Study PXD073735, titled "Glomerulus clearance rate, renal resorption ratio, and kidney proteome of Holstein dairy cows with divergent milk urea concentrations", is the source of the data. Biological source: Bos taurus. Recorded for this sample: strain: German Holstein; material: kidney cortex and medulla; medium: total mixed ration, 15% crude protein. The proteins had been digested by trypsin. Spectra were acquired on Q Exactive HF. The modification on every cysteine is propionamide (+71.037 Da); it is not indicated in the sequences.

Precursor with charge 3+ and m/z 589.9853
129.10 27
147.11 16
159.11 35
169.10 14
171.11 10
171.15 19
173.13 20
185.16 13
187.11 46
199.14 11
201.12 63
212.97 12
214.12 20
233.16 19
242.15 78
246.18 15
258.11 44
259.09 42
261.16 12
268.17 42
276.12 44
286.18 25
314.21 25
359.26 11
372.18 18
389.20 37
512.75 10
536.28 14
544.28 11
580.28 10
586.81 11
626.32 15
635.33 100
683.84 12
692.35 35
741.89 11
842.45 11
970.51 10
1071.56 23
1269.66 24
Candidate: VSVVNPTTQCTHALVK
Match probability: 0.99
Alternative assignments: nothing close
PTMs: only the fixed ones; Formula: C76H130N22O24S; Matched intensity: 54%; Backbone bonds with an ion: 11 of 15; Source protein: Glypican 4 (GPC4, F1MCX1); Position in protein: 235-250
Ion assignments:
ion	m/z
y1	147.11
y2	246.18
y3	359.26
y7	842.45
y8	970.51
y9	1071.56
y9++	536.28
y10++	586.81
y11	1269.66
y11++	635.33
y12++	692.35
y13++	741.89
b2	187.11
b3	286.18
y1-H2O	129.10
y11-H2O++	626.32
y12-NH3++	683.84
b2-H2O	169.10
b3-H2O	268.17
a2	159.11
int(VV-CO)	171.15
int(VV)	199.14
int(VN)	214.12